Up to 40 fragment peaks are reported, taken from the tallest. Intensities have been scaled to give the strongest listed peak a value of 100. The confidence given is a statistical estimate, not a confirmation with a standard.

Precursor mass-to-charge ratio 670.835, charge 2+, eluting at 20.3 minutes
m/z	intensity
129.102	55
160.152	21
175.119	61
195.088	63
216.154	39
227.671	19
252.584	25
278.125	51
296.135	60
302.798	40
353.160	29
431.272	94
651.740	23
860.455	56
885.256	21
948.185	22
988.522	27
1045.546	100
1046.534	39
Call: SAHGQGSVADAGKR
Confidence in the match: 90%
Other contenders: none in contention
Formula: C53H89N21O20 | Calculated mass: 1339.6593 Da | Backbone bonds with an ion: 5 of 13 | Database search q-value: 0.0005 | Peptide ends: one end was not made by the enzyme | Residues whose order the peaks leave open: S1-H3, G6-D10, A11-K13
What each peak is: y1+ = 175.119, int. HG = 195.088, b3-H2O+ = 278.125, b3+ = 296.135, b4+ = 353.160, y4+ = 431.272, y9+ = 860.455, y10+ = 988.522, y11+ = 1045.546

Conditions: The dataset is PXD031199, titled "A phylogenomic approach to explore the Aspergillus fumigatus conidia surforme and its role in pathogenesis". Proteins were proteolysed with trypsin. The instrument in this experiment was Q Exactive HF.